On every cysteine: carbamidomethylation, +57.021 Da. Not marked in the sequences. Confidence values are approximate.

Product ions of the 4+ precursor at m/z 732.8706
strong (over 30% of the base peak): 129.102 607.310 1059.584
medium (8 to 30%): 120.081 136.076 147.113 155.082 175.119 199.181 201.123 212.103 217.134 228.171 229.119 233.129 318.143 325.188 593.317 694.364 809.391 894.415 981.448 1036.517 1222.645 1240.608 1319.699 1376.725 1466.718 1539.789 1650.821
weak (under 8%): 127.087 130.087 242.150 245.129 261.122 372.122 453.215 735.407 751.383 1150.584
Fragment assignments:
147.113 y(1) +K
607.310 y(5)
735.407 y(6) +K
1059.584 y(9) +PNL
1222.645 y(10) +Y
1319.699 y(11) +P
1376.725 y(12) +G
1539.789 y(13) +Y
228.171 b(2) +VK
129.102 y(1)-18
130.087 y(1)-17
1650.821 y(14)-17
127.087 int. GP-28
155.082 int. GP
212.103 int. PN
217.134 int. PF-28
233.129 int. PY-28
242.150 int. IQ
245.129 int. PF
261.122 int. PY
318.143 int. YGP
325.188 int. PNL
120.081 imm(F)
136.076 imm(Y)
Best hit: VKPFTQQDGM(+15.99)IQYGPYPNLKPFSEK
Est. probability: 90%
Modified residues: oxidation on M10
Elemental formula: C135H202N32O39S
Calculated mass: 2927.4528 Da
Precursor error: +0.2 ppm
Share of listed intensity explained: 74%
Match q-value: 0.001
Order taken from the database: V1-K2, P3-Q12, P17-L19, P21-E24

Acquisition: Organisms in this study: Spodoptera frugiperda and Trichoplusia ni. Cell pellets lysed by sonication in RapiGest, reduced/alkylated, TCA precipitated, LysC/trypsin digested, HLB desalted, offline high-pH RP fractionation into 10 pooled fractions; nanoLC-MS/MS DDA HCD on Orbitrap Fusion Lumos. Experimental condition: strain: Sf21; material: cells; extract: tryptic peptides, high pH reversed-phase prefractionated; method: MaxQuant Andromeda peak list, HCD FTMS. Protease: trypsin. Fragments with a clear isotope pattern were recalculated as singly charged ions.